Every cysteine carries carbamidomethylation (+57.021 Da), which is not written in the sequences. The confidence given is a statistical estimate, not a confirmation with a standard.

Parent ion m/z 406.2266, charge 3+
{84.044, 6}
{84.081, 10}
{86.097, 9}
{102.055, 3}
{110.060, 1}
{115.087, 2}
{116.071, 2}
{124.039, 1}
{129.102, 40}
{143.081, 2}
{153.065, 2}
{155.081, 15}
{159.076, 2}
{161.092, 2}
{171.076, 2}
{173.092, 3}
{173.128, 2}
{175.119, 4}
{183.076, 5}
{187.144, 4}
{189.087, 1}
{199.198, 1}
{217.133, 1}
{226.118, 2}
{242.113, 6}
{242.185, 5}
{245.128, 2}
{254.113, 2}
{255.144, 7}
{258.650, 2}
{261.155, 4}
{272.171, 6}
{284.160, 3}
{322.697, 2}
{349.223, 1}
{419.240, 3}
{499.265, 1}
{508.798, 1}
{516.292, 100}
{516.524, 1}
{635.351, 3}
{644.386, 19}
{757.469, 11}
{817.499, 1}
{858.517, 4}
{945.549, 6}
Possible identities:
* EAASTLKPFPR [0.99]
PTMs: none
Precursor error: -2.6 ppm
Matched intensity: 71%
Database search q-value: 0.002
Source protein: Pyruvate kinase (A0A3Q0KH21)
Taxon: Schistosoma mansoni
Residues whose order the peaks leave open: E1-A2
Peak annotations:
{84.044, 6} imm(E-H2O)
{84.081, 10} imm(K-NH3)
{86.097, 9} imm(L/I)
{102.055, 3} a(1)
{110.060, 1} unassigned
{115.087, 2} internal-AA-CO
{116.071, 2} unassigned
{124.039, 1} unassigned
{129.102, 40} unassigned
{143.081, 2} internal-AA
{153.065, 2} unassigned
{155.081, 15} unassigned
{159.076, 2} internal-AS
{161.092, 2} internal-ST-CO
{171.076, 2} internal-ST-H2O
{173.092, 3} a(2)
{173.128, 2} unassigned
{175.119, 4} y(1)
{183.076, 5} b(2)-H2O
{187.144, 4} unassigned
{189.087, 1} internal-ST
{199.198, 1} unassigned
{217.133, 1} internal-PF-CO
{226.118, 2} unassigned
{242.113, 6} unassigned
{242.185, 5} internal-LK
{245.128, 2} internal-PF
{254.113, 2} b(3)-H2O
{255.144, 7} y(2)-NH3
{258.650, 2} y(4)(2+)
{261.155, 4} unassigned
{272.171, 6} y(2)
{284.160, 3} unassigned
{322.697, 2} y(5)(2+)
{349.223, 1} unassigned
{419.240, 3} y(3)
{499.265, 1} y(4)-NH3
{508.798, 1} y(9)(2+)
{516.292, 100} y(4)
{516.524, 1} unassigned
{635.351, 3} unassigned
{644.386, 19} y(5)
{757.469, 11} y(6)
{817.499, 1} unassigned
{858.517, 4} y(7)
{945.549, 6} y(8)

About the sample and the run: organism=Schistosoma mansoni. Experimental condition: material: esophageal fragment of adult worm; time: adult, 45 days after mouse infection. The proteins were cleaved with trypsin. Data were collected on Q Exactive HF.